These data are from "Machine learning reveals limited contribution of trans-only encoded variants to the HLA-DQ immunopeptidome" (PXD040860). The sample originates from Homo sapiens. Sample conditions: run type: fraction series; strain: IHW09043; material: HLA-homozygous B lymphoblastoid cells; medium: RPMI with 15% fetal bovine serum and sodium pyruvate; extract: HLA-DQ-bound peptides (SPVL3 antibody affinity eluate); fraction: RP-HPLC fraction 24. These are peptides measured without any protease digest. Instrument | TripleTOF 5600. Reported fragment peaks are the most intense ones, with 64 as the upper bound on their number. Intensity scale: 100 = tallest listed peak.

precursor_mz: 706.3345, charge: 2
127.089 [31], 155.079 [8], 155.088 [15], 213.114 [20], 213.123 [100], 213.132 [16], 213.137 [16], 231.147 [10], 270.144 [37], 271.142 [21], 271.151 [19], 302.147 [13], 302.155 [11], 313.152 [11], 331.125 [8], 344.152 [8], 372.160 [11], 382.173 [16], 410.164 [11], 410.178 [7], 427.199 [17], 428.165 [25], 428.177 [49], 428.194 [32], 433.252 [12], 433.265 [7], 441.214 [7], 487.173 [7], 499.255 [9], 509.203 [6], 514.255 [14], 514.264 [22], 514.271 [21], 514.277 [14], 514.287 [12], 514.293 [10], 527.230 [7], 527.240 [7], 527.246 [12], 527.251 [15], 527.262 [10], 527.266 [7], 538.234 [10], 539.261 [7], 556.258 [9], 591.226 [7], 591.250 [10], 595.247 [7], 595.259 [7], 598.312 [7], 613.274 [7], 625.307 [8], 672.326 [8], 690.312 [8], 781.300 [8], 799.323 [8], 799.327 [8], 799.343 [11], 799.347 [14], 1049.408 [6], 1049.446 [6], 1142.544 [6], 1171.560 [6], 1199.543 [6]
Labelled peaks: y2 213.123; y3 270.144; int(PFG) 302.155; int(PSGA) 313.152; int(SGAD) 331.125; a3 344.152; b3 372.160; int(PSGAD) 428.177; y5 514.264; int(PSGADV) 527.251; b5-H2O 538.234; b5 556.258; b6-H2O 595.247; b6 613.274; b8-H2O 781.300; b8 799.327; b11 1142.544; a12 1171.560; b12 1199.543
Best hit: [-17.0265]-QPYPSGADVPFGPP
Assignment confidence: near certain, 99%
Modifications: cyclisation to pyroglutamate on the N-terminus